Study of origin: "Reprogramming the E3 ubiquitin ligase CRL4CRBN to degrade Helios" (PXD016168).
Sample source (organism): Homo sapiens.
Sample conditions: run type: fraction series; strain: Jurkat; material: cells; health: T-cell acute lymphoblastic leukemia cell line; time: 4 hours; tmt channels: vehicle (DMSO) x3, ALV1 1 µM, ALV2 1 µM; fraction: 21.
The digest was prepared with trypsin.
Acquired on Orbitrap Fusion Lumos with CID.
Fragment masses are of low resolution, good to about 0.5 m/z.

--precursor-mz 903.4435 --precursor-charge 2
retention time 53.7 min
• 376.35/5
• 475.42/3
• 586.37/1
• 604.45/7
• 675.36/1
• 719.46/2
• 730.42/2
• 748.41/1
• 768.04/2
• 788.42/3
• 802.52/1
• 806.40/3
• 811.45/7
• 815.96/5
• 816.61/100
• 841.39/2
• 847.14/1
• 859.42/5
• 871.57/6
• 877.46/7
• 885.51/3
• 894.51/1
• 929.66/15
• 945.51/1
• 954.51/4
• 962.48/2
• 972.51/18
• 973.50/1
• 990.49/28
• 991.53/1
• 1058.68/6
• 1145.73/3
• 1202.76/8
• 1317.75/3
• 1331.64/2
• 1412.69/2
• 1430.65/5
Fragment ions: 816.61 is y5, 990.49 is b10, 972.51 is b10-H2O, 929.66 is y6, 1202.76 is y9, 877.46 is b9, 811.45 is y13++, 604.45 is y3, 1058.68 is y7, 376.35 is y1, 859.42 is b9-H2O, 1430.65 is b14, 1317.75 is y10, 475.42 is y2, 1145.73 is y8, 1331.64 is b13, 719.46 is y4, 962.48 is a10, 768.04 is y12++, 1412.69 is b14-H2O, 748.41 is b8, 991.53 is b10 isotope
Best hit: LASGC[+57.0215]DGSEIPDEVK[+229.1629]
Confidence: very strong, 99%
Monoisotopic mass: 1804.8716 Da | Mass error: +0.5 ppm | Bond coverage: 12 of 14 | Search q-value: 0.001 | Source protein: STE20/SPS1-related proline-alanine-rich protein kinase (STK39, Q9UEW8) | Position in protein: 521-535 | Organism: Homo sapiens | Stretches of unproven order: L1-A2, G4-C5